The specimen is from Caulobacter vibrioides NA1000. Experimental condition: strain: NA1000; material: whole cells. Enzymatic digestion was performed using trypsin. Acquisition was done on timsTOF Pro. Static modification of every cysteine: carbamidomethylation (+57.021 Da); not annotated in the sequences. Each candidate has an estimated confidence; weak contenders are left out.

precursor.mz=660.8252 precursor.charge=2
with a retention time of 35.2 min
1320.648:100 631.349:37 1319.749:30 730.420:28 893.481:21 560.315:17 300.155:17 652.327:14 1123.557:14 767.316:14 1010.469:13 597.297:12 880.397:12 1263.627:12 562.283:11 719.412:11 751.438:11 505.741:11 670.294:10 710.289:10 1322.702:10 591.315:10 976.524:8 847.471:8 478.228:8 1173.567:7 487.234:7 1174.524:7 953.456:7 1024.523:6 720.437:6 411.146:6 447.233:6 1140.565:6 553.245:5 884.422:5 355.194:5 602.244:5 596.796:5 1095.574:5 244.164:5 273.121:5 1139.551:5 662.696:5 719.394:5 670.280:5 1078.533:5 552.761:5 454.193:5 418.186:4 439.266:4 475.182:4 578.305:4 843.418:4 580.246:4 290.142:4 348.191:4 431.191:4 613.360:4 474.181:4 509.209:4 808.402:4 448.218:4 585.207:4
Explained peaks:
- y4+, 478.228
- y5+ +L, 591.315
- y6+ +K, 719.412
- y7+ +Q, 847.471
- y8+ +E, 976.524
- y10++ +TD, 596.796
- y11+ +A, 1263.627
- b5+, 474.181
- b6+ +Q, 602.244
- b8+ +KL, 843.418
- b11+ +EMA, 1174.524
- b6-NH3+, 585.207
- precursor+, 1320.648
Candidates, best first: {"GATDEQKLEMAK": 0.90}
Bond coverage: 8 of 11; Residues the ladder does not order: T3-D4, E9-A11